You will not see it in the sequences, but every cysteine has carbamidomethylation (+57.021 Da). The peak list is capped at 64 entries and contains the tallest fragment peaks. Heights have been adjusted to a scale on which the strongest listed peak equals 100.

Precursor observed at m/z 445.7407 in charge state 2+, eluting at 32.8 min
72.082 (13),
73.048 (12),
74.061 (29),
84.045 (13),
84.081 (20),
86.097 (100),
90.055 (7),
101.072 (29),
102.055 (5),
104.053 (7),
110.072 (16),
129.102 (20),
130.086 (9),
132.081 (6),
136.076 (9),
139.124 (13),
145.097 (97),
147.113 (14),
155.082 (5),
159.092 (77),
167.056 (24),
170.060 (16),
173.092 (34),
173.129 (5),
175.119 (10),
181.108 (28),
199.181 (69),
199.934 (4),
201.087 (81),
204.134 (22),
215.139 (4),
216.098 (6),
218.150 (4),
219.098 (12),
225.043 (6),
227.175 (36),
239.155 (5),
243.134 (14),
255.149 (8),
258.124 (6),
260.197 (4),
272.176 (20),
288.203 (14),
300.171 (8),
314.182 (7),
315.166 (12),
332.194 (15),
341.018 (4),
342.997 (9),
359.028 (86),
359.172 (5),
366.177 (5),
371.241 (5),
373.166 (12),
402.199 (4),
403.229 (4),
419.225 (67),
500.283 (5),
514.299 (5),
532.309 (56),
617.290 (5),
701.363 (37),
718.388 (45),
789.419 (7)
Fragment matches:
- 147.113: y1
- 204.134: y2
- 332.194: y3
- 419.225: y4
- 532.309: y5
- 718.388: y6
- 789.419: y7
- 173.092: b2
- 359.172: b3
- 129.102: y1-H2O
- 130.086: y1-NH3
- 314.182: y3-H2O
- 315.166: y3-NH3
- 402.199: y4-NH3
- 514.299: y5-H2O
- 701.363: y6-NH3
- 155.082: b2-H2O
- 74.061: a1
- 145.097: a2
- 216.098: int(SQ)
- 258.124: int(AW)
- 272.176: int(WL-CO)
- 300.171: int(WL)
- 84.045: immonium Q-NH3
- 84.081: immonium K-NH3
- 86.097: immonium L/I
- 101.072: immonium Q
- 159.092: immonium W
Candidates, best first:
#1 TAWLSQGK [99%]
Precursor mass error: +1.2 ppm; Share of listed intensity explained: 57%; Cleavages seen: 7 of 7; Stretches of unproven order: none

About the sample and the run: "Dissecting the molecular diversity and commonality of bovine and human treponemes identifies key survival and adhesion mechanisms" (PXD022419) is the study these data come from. The sample: organism: Treponema phagedenis; material: cell pellet. The proteins were cleaved with trypsin. Acquisition was done on Q Exactive.